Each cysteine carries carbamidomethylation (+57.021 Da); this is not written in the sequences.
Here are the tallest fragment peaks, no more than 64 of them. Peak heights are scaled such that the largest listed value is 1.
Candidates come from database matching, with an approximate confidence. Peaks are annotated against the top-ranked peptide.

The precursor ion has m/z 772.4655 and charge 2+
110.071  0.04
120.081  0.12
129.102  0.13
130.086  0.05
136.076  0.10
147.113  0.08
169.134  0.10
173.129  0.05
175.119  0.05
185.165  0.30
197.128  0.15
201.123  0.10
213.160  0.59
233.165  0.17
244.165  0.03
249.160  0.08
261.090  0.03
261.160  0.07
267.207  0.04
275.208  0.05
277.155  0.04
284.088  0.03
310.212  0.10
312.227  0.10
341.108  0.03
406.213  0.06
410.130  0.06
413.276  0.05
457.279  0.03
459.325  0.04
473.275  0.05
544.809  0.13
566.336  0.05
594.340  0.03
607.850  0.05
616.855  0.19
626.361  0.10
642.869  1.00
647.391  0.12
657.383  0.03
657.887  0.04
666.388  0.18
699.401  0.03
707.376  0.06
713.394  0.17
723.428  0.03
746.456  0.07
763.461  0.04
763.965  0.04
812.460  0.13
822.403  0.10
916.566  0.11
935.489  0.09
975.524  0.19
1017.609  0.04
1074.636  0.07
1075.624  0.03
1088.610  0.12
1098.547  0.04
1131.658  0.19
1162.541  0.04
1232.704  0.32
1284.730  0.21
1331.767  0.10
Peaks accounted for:
mz,ion
147.113,y1 +K
275.208,y2 +K
459.325,y4 +AL
647.391,y6 +GM
746.456,y7 +V
916.566,y9 +GL
1017.609,y10 +T
1074.636,y11 +G
1131.658,y12 +G
566.336,y12²⁺
1232.704,y13 +T
616.855,y13²⁺
1331.767,y14 +V
666.388,y14²⁺
213.160,b2 +VL
312.227,b3 +V
413.276,b4 +T
129.102,y1-H2O
130.086,y1-NH3
607.850,y13-H2O²⁺
657.383,y14-H2O²⁺
185.165,a2
763.461,precursor-H2O²⁺
173.129,internal VT-CO
201.123,internal VT
657.887,y14-H2O²⁺ iso1
763.965,precursor-H2O²⁺ iso1
Best match: VLVTGGTGLVGMALKK 0.99
PTMs: none | Molecular formula: C69H126N18O19S | Precursor error: -0.2 ppm | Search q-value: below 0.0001 | Protein: GDP-L-fucose synthase (NEMVEDRAFT_v1g124032, A7SMS4) | Taxon: Nematostella vectensis

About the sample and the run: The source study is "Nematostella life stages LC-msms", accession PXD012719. Sample source (organism): Nematostella vectensis. Digestion of the proteins employed trypsin. The peptide ions were fragmented by HCD; the mass spectrometer was Q Exactive.